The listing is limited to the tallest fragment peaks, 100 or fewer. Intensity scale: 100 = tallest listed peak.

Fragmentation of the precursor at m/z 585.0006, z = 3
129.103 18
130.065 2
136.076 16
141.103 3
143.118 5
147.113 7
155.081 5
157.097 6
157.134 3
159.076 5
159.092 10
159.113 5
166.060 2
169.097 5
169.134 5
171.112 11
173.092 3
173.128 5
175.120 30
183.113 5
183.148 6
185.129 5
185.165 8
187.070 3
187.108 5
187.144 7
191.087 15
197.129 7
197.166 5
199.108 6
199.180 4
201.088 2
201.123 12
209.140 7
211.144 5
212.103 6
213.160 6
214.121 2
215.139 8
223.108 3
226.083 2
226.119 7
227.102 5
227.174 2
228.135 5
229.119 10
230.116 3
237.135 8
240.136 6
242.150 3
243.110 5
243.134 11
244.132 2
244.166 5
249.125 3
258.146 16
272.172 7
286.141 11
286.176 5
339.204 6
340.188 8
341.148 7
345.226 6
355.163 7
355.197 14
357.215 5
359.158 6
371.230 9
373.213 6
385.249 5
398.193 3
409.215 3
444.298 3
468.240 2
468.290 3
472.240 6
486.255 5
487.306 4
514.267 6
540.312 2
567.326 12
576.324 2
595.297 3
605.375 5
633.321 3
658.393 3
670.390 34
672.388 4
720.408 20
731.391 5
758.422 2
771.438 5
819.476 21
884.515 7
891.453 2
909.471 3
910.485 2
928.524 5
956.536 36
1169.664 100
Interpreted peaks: 175.12 [y1 +R] | 345.23 [y3 +AV] | 444.30 [y4 +V] | 670.39 [y6 +PE] | 771.44 [y7 +T] | 884.52 [y8 +I] | 157.10 [b2 +GV] | 244.13 [b3 +S] | 226.12 [b3-H2O] | 129.10 [a2]
Putative peptide: GVSGILNVEITPEVAVR (prob. 90%); GVSIGLNVEITPEVAVR (prob. 5%)
These differ by one swap of neighbours.
From protein: D-glycero-alpha-D-manno-heptose 1-phosphate guanylyltransferase (hddC2, A0ABY3ZGF4) | Species: Streptomyces rimosus | Observed mass: 1751.980 Da

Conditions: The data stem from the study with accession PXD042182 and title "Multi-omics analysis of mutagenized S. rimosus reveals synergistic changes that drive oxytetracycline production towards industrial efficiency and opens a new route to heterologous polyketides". The sample analysed here came from Streptomyces rimosus subsp. rimosus. Recorded for this sample: material: cells. The proteins had been digested by trypsin. Data acquired on Q Exactive HF. Fragment m/z values are singly charged equivalents where a charge could be assigned, and as recorded otherwise.